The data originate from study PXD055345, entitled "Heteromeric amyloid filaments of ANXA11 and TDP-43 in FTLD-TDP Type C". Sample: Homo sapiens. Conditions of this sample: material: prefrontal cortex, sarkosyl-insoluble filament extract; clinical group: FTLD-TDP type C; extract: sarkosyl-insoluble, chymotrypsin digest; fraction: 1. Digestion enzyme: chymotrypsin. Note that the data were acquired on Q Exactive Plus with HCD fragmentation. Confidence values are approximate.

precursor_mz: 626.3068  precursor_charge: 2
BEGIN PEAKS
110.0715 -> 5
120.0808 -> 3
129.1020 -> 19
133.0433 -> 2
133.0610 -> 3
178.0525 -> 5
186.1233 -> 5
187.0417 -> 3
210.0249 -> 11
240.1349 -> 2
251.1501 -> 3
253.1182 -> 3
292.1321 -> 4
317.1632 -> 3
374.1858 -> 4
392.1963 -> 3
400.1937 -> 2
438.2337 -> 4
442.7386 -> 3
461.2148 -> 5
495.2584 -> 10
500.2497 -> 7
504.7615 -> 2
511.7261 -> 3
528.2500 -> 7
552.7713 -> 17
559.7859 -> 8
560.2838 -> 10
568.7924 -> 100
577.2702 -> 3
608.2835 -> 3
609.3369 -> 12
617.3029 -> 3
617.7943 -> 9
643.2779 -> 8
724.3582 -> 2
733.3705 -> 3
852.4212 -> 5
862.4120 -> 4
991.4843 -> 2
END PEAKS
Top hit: DQRQDTVRSF
Confidence in the match: near certain
Elemental formula: C51H82N18O19; Theoretical neutral mass: 1250.6004 Da; Explained intensity: 60%; Protein match: Tubulin-folding cofactor B (TBCB, Q99426); Protein positions: 115-124; Species: Homo sapiens; Precursor neutral mass: 1250.599 Da; Order taken from the database: T6-R8, S9-F10
Assignments: imm. F 120.0808 | y2 253.1182 | y3-NH3 392.1963 | b3 400.1937 | b8++ 500.2497 | y8++ 504.7615 | b4 528.2500 | y9-H2O++ 559.7859 | y9-NH3++ 560.2838 | y9++ 568.7924 | y5 609.3369 | precursor-H2O++ 617.3029 | precursor-NH3++ 617.7943 | b5 643.2779 | y6 724.3582 | y7 852.4212 | y8-NH3 991.4843